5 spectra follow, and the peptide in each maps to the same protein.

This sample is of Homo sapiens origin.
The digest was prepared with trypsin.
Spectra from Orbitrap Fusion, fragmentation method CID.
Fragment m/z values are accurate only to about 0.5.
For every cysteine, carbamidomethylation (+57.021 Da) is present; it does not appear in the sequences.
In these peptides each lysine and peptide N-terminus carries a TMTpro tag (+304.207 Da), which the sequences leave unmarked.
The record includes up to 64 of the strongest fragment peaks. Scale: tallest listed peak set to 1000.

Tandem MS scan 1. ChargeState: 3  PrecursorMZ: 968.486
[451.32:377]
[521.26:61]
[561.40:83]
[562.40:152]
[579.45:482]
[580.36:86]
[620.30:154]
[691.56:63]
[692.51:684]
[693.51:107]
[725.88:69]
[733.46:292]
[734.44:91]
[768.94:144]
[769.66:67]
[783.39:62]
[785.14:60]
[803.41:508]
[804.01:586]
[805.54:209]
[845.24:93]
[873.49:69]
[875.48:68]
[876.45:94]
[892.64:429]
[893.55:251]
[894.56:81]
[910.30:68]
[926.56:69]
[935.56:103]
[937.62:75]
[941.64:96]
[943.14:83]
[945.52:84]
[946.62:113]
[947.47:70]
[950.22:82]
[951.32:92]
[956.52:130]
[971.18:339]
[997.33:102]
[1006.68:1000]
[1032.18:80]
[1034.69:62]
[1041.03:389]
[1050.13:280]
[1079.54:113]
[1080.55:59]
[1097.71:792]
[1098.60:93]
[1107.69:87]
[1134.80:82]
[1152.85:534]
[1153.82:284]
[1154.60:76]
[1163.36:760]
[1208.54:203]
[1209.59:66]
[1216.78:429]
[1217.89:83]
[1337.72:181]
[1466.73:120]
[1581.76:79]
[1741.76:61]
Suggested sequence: TDVLCADEEEDCQAASLLQK
ID confidence: almost certain, 99%
Labelled peaks: 451.32 (y1), 521.26 (b2), 561.40 (y2-H2O), 562.40 (y2-NH3), 579.45 (y2), 580.36 (y2 isotope), 620.30 (b3), 692.51 (y3), 693.51 (y3 isotope), 733.46 (b4), 734.44 (b4 isotope), 805.54 (y4), 875.48 (b5-H2O), 876.45 (b5-NH3), 892.64 (y5), 926.56 (b13-H2O^2), 935.56 (b13^2), 946.62 (y6-NH3 or b6-H2O), 971.18 (b14^2), 1006.68 (b15^2), 1034.69 (y7), 1041.03 (b16-H2O^2), 1050.13 (b16^2), 1079.54 (b7), 1080.55 (b7 isotope), 1097.71 (b17-H2O^2), 1163.36 (b18^2), 1208.54 (b8), 1209.59 (b8 isotope), 1337.72 (b9), 1466.73 (b10), 1581.76 (b11), 1741.76 (b12)

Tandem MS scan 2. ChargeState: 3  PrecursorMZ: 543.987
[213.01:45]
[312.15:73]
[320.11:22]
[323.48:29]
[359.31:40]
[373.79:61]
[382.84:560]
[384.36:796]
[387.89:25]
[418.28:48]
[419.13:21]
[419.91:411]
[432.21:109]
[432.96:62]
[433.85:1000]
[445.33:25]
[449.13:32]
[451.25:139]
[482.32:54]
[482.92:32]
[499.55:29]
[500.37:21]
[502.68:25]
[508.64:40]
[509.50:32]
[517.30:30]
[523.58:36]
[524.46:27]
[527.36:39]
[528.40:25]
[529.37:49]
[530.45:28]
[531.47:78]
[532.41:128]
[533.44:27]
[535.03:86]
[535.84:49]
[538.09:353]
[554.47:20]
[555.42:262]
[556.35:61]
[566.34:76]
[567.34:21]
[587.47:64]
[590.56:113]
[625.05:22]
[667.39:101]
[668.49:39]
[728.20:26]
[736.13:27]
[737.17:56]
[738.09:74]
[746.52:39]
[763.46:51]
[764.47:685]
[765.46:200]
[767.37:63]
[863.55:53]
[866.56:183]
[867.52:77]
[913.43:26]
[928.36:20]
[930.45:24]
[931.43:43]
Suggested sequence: LHPDVPTDK
ID confidence: almost certain, 99%
Labelled peaks: 382.84 (y4^2), 384.36 (b4^2), 418.28 (b1), 432.21 (y5^2), 433.85 (b5^2), 451.25 (y1), 527.36 (a2), 555.42 (b2), 556.35 (b2 isotope), 566.34 (y2), 567.34 (y2 isotope), 590.56 (b8^2), 667.39 (y3), 668.49 (y3 isotope), 764.47 (y4), 765.46 (y4 isotope), 767.37 (b4), 863.55 (y5), 866.56 (b5), 867.52 (b5 isotope)

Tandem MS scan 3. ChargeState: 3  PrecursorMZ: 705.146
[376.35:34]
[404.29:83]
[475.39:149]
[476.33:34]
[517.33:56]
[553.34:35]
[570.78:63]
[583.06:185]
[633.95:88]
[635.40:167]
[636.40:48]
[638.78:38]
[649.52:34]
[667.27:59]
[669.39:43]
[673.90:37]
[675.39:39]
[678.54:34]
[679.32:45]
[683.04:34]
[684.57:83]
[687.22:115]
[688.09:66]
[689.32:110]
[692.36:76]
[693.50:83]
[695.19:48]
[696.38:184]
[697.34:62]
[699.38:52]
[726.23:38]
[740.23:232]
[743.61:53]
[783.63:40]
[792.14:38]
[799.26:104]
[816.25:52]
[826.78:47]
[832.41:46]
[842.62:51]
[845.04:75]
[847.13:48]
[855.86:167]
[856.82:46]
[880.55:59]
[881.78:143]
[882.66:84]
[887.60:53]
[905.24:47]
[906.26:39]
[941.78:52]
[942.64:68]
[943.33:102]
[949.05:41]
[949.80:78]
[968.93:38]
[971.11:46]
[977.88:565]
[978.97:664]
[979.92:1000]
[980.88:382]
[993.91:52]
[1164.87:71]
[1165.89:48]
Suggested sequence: VLKPKPSK
ID confidence: highly likely, 95%
Labelled peaks: 376.35 (a1), 404.29 (b1), 475.39 (b3^2), 517.33 (b2), 583.06 (y5^2), 635.40 (y3), 636.40 (y3 isotope), 740.23 (b5^2), 799.26 (y6^2), 855.86 (y7^2), 949.80 (b3), 1164.87 (y5), 1165.89 (y5 isotope)

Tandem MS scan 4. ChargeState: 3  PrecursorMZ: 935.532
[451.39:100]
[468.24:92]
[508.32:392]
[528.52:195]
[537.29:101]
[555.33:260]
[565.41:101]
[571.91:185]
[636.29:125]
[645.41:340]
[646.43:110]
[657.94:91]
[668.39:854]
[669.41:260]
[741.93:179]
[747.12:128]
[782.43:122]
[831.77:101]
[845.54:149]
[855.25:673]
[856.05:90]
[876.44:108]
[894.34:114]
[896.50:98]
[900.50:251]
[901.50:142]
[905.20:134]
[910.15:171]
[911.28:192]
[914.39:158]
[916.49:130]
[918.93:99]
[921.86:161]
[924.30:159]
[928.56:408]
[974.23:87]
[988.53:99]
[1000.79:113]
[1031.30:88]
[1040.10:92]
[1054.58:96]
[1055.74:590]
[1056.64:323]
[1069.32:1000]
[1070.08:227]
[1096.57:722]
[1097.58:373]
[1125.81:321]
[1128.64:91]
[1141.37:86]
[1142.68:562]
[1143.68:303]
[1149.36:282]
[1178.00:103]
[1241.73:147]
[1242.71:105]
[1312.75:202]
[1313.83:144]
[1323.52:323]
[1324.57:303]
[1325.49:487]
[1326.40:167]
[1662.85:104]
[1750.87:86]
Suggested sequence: SYLPYPAPEGIAVSPLSLHGK
ID confidence: almost certain, 99%
Labelled peaks: 451.39 (y1), 508.32 (y2), 528.52 (y7^2), 537.29 (b2-H2O), 555.33 (b2), 571.91 (y8^2), 645.41 (y3), 646.43 (y3 isotope), 668.39 (b3), 669.41 (b3 isotope), 741.93 (y12^2), 747.12 (b11^2), 782.43 (b12^2), 845.54 (y5), 855.25 (y14^2), 900.50 (a5), 924.30 (b15^2), 928.56 (b5), 1055.74 (y7), 1056.64 (y7 isotope), 1069.32 (y18^2), 1096.57 (b7), 1097.58 (b7 isotope), 1125.81 (y19^2), 1142.68 (y8), 1143.68 (y8 isotope), 1149.36 (b19^2), 1178.00 (b20^2), 1241.73 (y9), 1242.71 (y9 isotope), 1312.75 (y10), 1313.83 (y10 isotope), 1662.85 (b13)

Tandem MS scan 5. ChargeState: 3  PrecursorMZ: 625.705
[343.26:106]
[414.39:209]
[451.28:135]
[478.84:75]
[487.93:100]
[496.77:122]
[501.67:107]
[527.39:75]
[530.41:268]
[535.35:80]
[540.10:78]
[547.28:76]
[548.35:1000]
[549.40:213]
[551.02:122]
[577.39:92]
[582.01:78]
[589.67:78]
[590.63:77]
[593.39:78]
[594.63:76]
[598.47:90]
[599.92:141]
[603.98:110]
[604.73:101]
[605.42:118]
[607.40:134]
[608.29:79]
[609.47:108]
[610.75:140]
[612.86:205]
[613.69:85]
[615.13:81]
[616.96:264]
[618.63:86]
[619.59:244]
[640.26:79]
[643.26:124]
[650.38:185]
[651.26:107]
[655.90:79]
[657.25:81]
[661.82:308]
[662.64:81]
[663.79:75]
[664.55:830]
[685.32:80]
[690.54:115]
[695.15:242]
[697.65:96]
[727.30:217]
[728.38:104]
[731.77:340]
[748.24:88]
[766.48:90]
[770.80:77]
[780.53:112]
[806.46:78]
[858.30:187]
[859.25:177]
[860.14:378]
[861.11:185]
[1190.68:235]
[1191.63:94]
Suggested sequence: VCIELTGLHPK
ID confidence: almost certain, 99%
Labelled peaks: 343.26 (y3^2), 451.28 (y1), 478.84 (y6^2), 530.41 (y2-H2O or b7-H2O^2), 535.35 (y7^2), 548.35 (y2), 549.40 (y2 isotope), 599.92 (y8^2), 664.55 (b9^2), 685.32 (y3), 780.53 (y4-H2O), 806.46 (b4), 1190.68 (b8), 1191.63 (b8 isotope)

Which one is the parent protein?
BCL-6 corepressor (BCOR, Q6W2J9).